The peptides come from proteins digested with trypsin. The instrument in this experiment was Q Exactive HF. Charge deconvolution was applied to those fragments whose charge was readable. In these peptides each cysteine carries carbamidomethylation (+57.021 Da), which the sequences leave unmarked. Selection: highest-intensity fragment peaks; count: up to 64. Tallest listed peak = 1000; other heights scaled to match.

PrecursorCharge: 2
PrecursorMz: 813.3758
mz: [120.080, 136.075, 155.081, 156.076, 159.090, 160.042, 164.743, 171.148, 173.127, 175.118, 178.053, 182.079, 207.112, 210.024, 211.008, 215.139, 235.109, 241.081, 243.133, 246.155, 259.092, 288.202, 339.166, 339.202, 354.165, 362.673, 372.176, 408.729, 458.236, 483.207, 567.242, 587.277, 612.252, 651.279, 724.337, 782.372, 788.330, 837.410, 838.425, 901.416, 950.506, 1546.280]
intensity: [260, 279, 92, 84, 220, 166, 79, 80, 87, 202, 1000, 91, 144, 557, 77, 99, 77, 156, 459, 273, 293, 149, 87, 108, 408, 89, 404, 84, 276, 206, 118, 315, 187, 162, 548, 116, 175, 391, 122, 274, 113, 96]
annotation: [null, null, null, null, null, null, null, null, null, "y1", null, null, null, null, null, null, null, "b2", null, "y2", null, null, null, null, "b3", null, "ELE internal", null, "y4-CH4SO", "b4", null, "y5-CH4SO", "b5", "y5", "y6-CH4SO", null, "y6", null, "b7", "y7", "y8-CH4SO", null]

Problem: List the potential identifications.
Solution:
1. (-17.03)-QELEEILHEM(+15.99)EAR, almost certain

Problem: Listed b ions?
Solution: b2, b3, b4, b5 and b7.

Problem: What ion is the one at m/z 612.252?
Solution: For m/z 612.252, the assignment is b5: the first 5 residues (QELEE), charge 1+.

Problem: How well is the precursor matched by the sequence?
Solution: By calculation the m/z is 813.3774, which means an error of -2.0 ppm.

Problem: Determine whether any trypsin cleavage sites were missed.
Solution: Zero.